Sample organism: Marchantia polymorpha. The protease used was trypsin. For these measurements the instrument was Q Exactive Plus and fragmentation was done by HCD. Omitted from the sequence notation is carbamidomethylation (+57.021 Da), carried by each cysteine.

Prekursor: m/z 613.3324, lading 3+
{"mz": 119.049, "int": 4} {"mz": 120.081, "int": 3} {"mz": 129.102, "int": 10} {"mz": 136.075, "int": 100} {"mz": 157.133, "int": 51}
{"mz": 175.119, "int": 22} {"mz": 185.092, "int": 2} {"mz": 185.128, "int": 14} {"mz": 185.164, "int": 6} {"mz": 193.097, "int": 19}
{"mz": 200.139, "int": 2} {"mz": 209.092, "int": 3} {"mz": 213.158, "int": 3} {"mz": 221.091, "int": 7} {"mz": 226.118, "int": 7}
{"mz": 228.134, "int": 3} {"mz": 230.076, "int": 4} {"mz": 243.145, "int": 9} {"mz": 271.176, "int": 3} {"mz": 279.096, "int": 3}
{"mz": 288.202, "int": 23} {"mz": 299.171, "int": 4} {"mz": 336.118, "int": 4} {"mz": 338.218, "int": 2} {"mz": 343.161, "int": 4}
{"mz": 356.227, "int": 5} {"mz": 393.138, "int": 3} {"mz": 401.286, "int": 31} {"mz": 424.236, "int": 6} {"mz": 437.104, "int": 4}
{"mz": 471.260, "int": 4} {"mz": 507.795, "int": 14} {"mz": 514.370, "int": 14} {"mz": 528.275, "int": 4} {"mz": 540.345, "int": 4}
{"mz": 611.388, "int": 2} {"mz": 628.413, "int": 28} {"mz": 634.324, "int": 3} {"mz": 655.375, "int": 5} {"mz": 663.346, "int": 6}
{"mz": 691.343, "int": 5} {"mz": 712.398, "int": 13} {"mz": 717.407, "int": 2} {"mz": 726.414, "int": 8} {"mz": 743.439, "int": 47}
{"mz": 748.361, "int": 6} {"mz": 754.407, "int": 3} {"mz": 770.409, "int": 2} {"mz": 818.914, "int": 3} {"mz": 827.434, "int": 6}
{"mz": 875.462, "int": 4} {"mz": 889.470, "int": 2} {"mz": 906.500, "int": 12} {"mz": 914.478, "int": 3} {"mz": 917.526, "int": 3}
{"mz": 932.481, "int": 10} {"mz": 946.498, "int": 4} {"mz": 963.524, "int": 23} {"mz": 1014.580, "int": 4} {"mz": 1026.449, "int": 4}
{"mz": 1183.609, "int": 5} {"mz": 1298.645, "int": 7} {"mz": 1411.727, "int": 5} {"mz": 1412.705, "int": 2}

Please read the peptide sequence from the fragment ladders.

The neutral mass of the precursor (m/z 613.3324, 3+) is 1836.975 Da.

y ions: C-terminus first, starting mass water plus a proton (19.018):
y1 175.119: +156.101 = R
y2 288.202: +113.083 = L/I
y3 401.286: +113.084 = L/I
y4 514.370: +113.084 = L/I
y5 628.413: +114.043 = N
y6 743.439: +115.026 = D
y7 906.500: +163.061 = Y
y8 963.524: +57.024 = G
y10 1183.609: +220.085 = maybe G + Y; order not shown
y11 1298.645: +115.036 = D
y12 1411.727: +113.082 = L/I
From: last y ion; to: whole peptide (MH+); difference: 426.26 = a gap (residues unknown)

The b ions, taken from the N-terminus, build up from a proton (1.007):
b2 185.128: +184.121 = maybe A + L/I; order not shown
b3 299.171: +114.043 = N
b5 540.345: +241.174 = maybe K + L/I; order not shown
b6 655.375: +115.030 = D
b7 712.398: +57.023 = G
b8 875.462: +163.064 = Y
b9 932.481: +57.019 = G

The complement of y 1411.727 lies 128.09 from b 299.171: K

Reading, N- to C-terminus: <184.121>NKLDGYGYDNLLLR (unresolved stretches are given as masses). L = Leu or Ile.

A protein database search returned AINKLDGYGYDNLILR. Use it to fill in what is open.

184.121 Da is AI, whose residues add up to 184.121.
Peptide mass: 1836.973 Da (calculated).

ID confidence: 0.99
Explained peaks:
136.075: Imm-Y
157.133: a2
175.119: y1
185.128: b2
193.097: int. GY-CO
200.139: int. IN-CO
221.091: int. GY
228.134: int. IN
230.076: int. DN
243.145: int. NK
271.176: a3
279.096: int. YD
288.202: y2
299.171: b3
336.118: int. DGY
343.161: int. DNL
356.227: int. INK
393.138: int. YDN
401.286: y3
514.370: y4
540.345: b5
611.388: y5-NH3
628.413: y5
655.375: b6
712.398: b7
726.414: y6-NH3
743.439: y6
770.409: y13 2+
818.914: y14-NH3 2+
827.434: y14 2+
875.462: b8
889.470: y7-NH3
906.500: y7
914.478: b9-H2O
932.481: b9
946.498: y8-NH3
963.524: y8
1183.609: y10
1298.645: y11
1411.727: y12